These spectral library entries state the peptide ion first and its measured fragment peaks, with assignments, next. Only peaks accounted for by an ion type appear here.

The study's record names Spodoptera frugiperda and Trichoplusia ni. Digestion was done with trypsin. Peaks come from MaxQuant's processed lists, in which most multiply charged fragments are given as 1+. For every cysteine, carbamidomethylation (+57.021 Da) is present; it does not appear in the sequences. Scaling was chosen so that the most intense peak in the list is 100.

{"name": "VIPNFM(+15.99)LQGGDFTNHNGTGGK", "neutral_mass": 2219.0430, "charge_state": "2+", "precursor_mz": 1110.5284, "peaks": [[1261.5514, 100, "y13"], [2007.9058, 94, "y19"], [1502.6847, 57, "y15"], [212.1035, 54, "internal PN"], [506.2062, 40, "internal PNFM(+15.99)"], [359.1744, 37, "internal PNF"], [1372.5881, 35, "y14-NH3"], [1389.6227, 35, "y14"], [1243.5325, 30, "y13-H2O"], [995.9424, 29, "y19-NH3²⁺"], [533.2681, 26, "y6"], [1204.5375, 24, "y12"], [670.3253, 24, "y7"], [1032.4895, 23, "y10"], [185.1650, 11, "a2"], [1585.7366, 11, "y16-CH4SO"], [419.2255, 11, "y5"], [747.3466, 10, "internal PNFM(+15.99)LQ"], [619.2944, 10, "internal PNFM(+15.99)L"], [885.4107, 8, "y9"], [867.4149, 7, "y9-H2O"], [295.1113, 6, "internal FM(+15.99)"], [261.1570, 6, "y3"], [898.9077, 6, "y17²⁺"]]}
ID confidence: 0.99